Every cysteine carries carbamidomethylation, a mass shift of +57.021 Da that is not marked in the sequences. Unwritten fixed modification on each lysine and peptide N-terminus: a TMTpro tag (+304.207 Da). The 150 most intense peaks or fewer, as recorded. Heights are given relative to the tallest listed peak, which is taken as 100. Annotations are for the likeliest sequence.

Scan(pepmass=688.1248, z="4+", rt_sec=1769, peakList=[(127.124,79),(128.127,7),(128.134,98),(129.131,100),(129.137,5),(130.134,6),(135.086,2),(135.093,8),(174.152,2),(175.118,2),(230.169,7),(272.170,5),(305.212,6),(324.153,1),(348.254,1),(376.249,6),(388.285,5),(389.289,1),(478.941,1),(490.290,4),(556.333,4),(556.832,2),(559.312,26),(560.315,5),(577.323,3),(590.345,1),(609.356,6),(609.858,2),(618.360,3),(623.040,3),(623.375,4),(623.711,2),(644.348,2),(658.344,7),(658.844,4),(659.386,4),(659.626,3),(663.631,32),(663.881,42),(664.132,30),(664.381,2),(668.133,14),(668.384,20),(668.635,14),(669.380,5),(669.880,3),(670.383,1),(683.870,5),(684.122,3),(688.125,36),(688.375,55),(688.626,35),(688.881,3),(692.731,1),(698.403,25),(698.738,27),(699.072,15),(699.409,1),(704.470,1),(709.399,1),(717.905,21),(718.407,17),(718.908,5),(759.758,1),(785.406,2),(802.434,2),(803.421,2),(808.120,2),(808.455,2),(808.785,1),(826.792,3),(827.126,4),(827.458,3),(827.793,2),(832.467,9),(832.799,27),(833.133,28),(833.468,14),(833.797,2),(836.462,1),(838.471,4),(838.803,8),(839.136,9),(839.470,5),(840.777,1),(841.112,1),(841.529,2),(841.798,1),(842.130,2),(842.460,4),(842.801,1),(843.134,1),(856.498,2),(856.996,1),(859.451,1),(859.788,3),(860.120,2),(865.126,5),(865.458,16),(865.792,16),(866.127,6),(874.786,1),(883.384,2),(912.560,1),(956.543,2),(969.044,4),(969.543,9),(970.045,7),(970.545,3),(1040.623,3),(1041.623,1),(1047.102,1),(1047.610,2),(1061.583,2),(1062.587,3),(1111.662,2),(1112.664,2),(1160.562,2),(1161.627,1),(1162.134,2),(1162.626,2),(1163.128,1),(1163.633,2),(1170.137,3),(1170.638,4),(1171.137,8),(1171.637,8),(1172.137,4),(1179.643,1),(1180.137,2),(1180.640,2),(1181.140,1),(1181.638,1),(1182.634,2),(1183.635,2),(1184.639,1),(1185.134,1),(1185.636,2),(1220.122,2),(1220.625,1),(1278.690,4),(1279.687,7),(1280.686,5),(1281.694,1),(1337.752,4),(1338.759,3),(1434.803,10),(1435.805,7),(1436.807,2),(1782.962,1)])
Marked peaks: 175.12 (y1 +R), 272.17 (y2 +P), 704.47 (y3 +K), 841.53 (y4 +H), 912.56 (y5 +A), 1040.62 (y7 +GA), 1111.66 (y8 +A), 556.33 (y8^2), 1337.75 (y10 +PE), 1434.80 (y11 +P), 717.91 (y11^2), 478.94 (y11^3), 623.04 (y12^3 +K), 1047.10 (y14^2 +PE), 698.40 (y14^3), 376.25 (b1 +A), 490.29 (b2 +N), 883.38 (b5 +S(ph)PE), 658.34 (b6^2 +K), 709.40 (y11-NH3^2), 559.31 (b3-H3PO4), 785.41 (b5-H3PO4), 609.36 (b6-H3PO4^2), 348.25 (a1), 663.63 (precursor-H3PO4^4), 683.87 (precursor-NH3^4), 688.13 (precursor^4), 324.15 (int PPE), 305.21 (cleaved tag), 127.12 (reporter), 128.13 (reporter), 128.13 (reporter), 129.13 (reporter), 129.14 (reporter), 130.13 (reporter), 556.83 (y8^2 M+1), 560.32 (b3-H3PO4 M+1), 609.86 (b6-H3PO4^2 M+1), 623.38 (y12^3 M+1), 623.71 (y12^3 M+2), 658.84 (b6^2 M+1), 663.88 (precursor-H3PO4^4 M+1), 664.13 (precursor-H3PO4^4 M+2), 664.38 (precursor-H3PO4^4 M+3), 684.12 (precursor-NH3^4 M+1), 688.38 (precursor^4 M+1), 688.63 (precursor^4 M+2), 688.88 (precursor^4 M+3), 698.74 (y14^3 M+1), 699.07 (y14^3 M+2), 699.41 (y14^3 M+3), 718.41 (y11^2 M+1), 718.91 (y11^2 M+2), 1041.62 (y7 M+1), 1047.61 (y14^2 M+1), 1112.66 (y8 M+1), 1338.76 (y10 M+1), 1435.81 (y11 M+1), 1436.81 (y11 M+2)
What it could be:
  ANS(ph)PEKPPEAGAAHKPR [confident, 99%]
Modified residues: phosphorylation on S3 | Error: -7.0 ppm | Share of listed intensity explained: 67% | Backbone bonds with an ion: 13 of 16 | Residues whose order the peaks leave open: P4-E5, P8-E9, G11-A12

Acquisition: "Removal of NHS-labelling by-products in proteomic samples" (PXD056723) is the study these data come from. Organisms in this study: Homo sapiens and Bos taurus. Experimental condition: strain: Expi293; material: cell line tryptic peptides; treatment: pooled quench conditions; extract: phosphopeptide enriched (Zr IMAC); pooled channels: Tris, hydroxylamine, methylamine quench. Proteins were subjected to digestion with trypsin. For these measurements the instrument was Orbitrap Ascend and fragmentation was done by HCD.